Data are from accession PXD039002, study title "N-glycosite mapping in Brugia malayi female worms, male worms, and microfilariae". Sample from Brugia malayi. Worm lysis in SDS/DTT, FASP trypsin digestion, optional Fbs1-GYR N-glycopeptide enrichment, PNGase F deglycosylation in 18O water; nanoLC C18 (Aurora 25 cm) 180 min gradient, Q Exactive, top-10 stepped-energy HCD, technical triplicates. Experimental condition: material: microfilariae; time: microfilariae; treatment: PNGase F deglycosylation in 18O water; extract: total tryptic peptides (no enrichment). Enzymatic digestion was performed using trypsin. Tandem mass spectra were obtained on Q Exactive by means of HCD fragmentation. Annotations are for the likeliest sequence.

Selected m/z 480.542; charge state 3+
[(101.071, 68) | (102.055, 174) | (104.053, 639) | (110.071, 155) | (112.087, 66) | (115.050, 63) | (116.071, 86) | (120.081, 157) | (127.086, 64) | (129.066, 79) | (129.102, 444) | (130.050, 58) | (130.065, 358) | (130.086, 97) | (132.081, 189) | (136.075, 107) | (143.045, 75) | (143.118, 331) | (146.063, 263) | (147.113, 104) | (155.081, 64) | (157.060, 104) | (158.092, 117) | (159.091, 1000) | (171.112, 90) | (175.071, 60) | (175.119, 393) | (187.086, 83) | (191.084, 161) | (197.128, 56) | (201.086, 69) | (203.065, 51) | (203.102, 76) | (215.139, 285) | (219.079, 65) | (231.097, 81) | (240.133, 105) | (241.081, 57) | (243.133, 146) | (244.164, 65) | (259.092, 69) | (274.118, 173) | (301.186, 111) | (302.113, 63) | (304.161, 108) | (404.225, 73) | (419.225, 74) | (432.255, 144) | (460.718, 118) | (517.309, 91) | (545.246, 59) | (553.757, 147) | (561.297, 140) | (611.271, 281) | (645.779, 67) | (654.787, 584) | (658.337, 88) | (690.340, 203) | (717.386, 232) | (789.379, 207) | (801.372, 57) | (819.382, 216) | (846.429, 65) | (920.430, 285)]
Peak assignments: 175.119 y1 +R, 304.161 y2 +E, 432.255 y3 +K, 561.297 y4 +E, 690.340 y5 +E, 819.382 y6 +E, 920.430 y7 +T, 460.718 y7++, 553.757 y8++ +W, 611.271 y9++ +D, 654.787 y10++ +S, 219.079 b2 +MS, 158.092 y1-NH3, 801.372 y6-H2O, 545.246 y8-NH3++, 645.779 y10-H2O++, 191.084 a2, 175.071 internal-SD-CO, 203.065 internal-SD, 203.102 internal-TE-CO, 231.097 internal-TE, 241.081 internal-EE-H2O, 259.092 internal-EE, 274.118 internal-DW-CO, 302.113 internal-DW, 102.055 immonium E, 104.053 immonium M, 112.087 immonium R-NH3, 159.091 immonium W
First choice: MSDWTEEEKER (confident, 99%)
Cleavages seen: 10 of 10; Order taken from the database: none